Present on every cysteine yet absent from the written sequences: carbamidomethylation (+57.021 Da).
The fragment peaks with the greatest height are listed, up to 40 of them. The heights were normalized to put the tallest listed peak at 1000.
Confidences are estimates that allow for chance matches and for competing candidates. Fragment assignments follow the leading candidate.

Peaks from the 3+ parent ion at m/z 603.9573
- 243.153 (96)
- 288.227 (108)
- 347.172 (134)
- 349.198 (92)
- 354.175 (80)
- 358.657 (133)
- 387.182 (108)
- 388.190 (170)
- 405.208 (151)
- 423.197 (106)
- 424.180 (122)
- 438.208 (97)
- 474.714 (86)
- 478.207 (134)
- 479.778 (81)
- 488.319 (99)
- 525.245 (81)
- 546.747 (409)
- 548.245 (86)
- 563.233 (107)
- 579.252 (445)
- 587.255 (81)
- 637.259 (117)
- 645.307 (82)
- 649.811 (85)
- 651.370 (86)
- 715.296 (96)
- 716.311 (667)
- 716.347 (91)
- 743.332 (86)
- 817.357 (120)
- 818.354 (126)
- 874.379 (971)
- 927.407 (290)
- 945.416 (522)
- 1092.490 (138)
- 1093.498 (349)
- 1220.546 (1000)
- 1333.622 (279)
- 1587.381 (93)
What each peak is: y3 (347.172), y6 2+ (358.657), b3-H2O (388.190), int YALG (405.208), y4 (478.207), y10 2+ (546.747), y5 (579.252), y6 (716.311), y7 (817.357), y7 M+1 (818.354), y8 (874.379), y9-H2O (927.407), y9 (945.416), y10 (1092.490), y12 (1220.546), y13 (1333.622)
Leading candidate: ELYALGAFAGTHTMDGR (99%)
Modifications: none | Theoretical neutral mass: 1808.8516 Da | Precursor error: -0.8 ppm | Backbone bonds with an ion: 10 of 16 | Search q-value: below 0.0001 | Protein: Biotinidase (LOC116066871, A0A8C9ZR97) | Residues: 413-429 | Observed mass: 1808.850 Da

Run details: Protease: trypsin. Instrument = timsTOF Pro.